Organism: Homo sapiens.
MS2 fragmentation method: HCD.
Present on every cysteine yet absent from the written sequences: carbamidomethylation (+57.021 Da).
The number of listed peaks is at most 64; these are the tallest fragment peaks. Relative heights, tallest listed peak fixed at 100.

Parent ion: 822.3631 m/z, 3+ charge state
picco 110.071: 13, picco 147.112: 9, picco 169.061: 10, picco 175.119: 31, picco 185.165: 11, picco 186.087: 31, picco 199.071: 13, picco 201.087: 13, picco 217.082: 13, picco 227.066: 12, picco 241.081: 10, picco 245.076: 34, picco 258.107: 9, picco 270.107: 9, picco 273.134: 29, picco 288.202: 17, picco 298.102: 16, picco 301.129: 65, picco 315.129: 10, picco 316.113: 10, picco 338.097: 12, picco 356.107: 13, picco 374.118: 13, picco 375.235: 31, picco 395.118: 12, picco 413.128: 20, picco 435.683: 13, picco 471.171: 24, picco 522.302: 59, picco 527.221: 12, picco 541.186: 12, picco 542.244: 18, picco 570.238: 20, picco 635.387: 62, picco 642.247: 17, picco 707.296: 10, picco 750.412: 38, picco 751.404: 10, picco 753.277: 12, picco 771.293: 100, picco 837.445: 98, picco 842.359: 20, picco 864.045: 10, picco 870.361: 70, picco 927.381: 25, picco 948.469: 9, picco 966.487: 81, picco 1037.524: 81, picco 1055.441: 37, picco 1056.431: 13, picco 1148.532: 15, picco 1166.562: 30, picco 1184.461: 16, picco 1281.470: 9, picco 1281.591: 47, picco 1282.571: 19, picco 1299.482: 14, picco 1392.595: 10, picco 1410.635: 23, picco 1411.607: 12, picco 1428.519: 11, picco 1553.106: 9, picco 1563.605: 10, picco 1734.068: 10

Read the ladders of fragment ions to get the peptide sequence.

Precursor neutral mass is 2464.067 Da (m/z 822.3631, charge state 3+).

From the C-terminus, the y series, with water plus one proton (19.018) as its origin:
y1 175.119: +156.101 = R
y2 288.202: +113.083 = L/I
y3 375.235: +87.033 = S
y4 522.302: +147.067 = F
y5 635.387: +113.085 = L/I
y6 750.412: +115.025 = D
y7 837.445: +87.033 = S
y8 966.487: +129.042 = E
y9 1037.524: +71.037 = A
y10 1166.562: +129.038 = E
y11 1281.591: +115.029 = D
y12 1410.635: +129.044 = E
Step from the last y ion to MH+: 1054.44 = a gap (residues unknown)

b series from the N-terminal end, starting value H+ (1.007):
b2 301.129: +300.122 = a gap that may be H + Y, or N + W (this step gives no order)
b4 527.221: +226.092 = a gap that may be E + P (this step gives no order)
b5 642.247: +115.026 = D
b6 771.293: +129.046 = E
b7 870.361: +99.068 = V
b8 927.381: +57.020 = G
b9 1055.441: +128.060 = Q

So far the sequence reads <gap 300.122><gap 226.092>DEVGQEDEAESDLFSLR, with masses in place of the unread parts. L stands for leucine or isoleucine, which have the same mass.

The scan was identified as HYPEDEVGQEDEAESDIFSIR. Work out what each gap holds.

300.122 Da is HY, whose residues add up to 300.122.
226.092 Da is PE, whose residues add up to 226.095.
The whole peptide comes to 2464.067 Da, against 2464.067 measured.

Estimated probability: 0.99
Peak labels: 175.119: y1 +R | 288.202: y2 +I | 375.235: y3 +S | 522.302: y4 +F | 635.387: y5 +I | 750.412: y6 +D | 837.445: y7 +S | 966.487: y8 +E | 1037.524: y9 +A | 1166.562: y10 +E | 1281.591: y11 +D | 1410.635: y12 +E | 301.129: b2 +HY | 527.221: b4 +PE | 642.247: b5 +D | 771.293: b6 +E | 870.361: b7 +V | 435.683: b7++ | 927.381: b8 +G | 1055.441: b9 +Q | 948.469: y8-H2O | 753.277: b6-H2O | 273.134: a2 | 186.087: internal-GQ | 199.071: internal-ES-H2O | 201.087: internal-EA | 217.082: internal-ES | 227.066: internal-ED-H2O | 245.076: internal-ED | 258.107: internal-QE | 298.102: internal-DEA-H2O | 315.129: internal-GQE | 316.113: internal-DEA | 356.107: internal-EDE-H2O | 374.118: internal-EDE | 471.171: internal-PEDE | 570.238: internal-PEDEV | 110.071: immonium H